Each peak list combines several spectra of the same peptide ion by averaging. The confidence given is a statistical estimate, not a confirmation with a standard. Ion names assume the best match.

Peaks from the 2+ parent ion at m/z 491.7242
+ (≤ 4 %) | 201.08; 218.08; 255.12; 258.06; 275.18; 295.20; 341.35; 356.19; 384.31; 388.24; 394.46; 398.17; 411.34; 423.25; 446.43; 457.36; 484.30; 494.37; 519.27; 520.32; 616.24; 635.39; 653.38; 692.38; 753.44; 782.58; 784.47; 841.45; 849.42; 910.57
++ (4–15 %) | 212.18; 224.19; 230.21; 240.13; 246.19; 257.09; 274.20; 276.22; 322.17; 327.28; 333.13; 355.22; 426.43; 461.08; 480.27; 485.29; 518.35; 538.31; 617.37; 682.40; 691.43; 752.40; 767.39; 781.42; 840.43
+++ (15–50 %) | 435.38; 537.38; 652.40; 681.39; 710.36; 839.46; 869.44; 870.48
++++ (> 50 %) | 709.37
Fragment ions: 276.22: y(2) +TR | 423.25: y(3) +F | 480.27: y(4) +G | 537.38: y(5) +G | 652.40: y(6) +D | 709.37: y(7) +G | 355.22: y(7)(2+) | 869.44: y(8) +C[Carbamidomethyl] | 435.38: y(8)(2+) | 274.20: b(2) +LC[Carbamidomethyl] | 635.39: y(6)-17 | 691.43: y(7)-18 | 426.43: y(8)-18(2+) | 485.29: b(5)-18 | 246.19: a(2) | 538.31: y(5) 13C | 653.38: y(6) 13C | 710.36: y(7) 13C | 870.48: y(8) 13C
Putative peptide: LC[Carbamidomethyl]GDGGFTR
Chance of being right: 99%
Chemical formula: C40H63N13O14S
Monoisotopic mass: 981.4338 Da
Share of listed intensity explained: 61%
Order taken from the database: T8-R9

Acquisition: Sample from Escherichia coli. Fragmentation method: HCD. Fragment masses are of low resolution, good to about 0.5 m/z.